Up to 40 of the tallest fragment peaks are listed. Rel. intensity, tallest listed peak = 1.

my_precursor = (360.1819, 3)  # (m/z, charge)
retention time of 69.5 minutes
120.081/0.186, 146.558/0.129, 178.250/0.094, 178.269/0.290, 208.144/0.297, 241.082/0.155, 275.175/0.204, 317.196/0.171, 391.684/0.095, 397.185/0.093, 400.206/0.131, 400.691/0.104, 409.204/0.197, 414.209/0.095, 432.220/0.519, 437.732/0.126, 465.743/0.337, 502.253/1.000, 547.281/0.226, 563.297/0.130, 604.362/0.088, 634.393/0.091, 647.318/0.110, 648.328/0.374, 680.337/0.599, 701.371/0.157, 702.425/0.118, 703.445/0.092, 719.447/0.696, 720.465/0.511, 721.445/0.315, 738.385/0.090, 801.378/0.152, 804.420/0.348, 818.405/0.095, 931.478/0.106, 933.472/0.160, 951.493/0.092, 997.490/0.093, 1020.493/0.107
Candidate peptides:
* EERTFHIF (prob. 0.99)
Mods: none; Precursor error: -0.4 ppm; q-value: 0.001; Taxon: Homo sapiens
What each peak is:
F immonium 120.081
b2-H2O 241.082
b6-H2O^2 391.684
b3-H2O 397.185
z3 400.206
b6^2 400.691
c6^2 409.204
c3 432.220
c7^2 465.743
z4 547.281
y4 563.297
z5 648.328
c5 680.337
z6 804.420
y7-H2O 931.478
z7 933.472

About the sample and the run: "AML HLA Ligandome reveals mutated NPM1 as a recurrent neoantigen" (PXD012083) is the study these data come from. Sample origin: Homo sapiens. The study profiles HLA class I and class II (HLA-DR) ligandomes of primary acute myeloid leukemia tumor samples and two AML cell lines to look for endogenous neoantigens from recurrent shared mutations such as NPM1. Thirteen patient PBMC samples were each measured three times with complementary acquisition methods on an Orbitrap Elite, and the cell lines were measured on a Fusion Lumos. The sample: clinical group: acute myeloid leukemia; extract: HLA-bound peptides (immunoprecipitation). Protease digestion: not performed. These are EThcD spectra.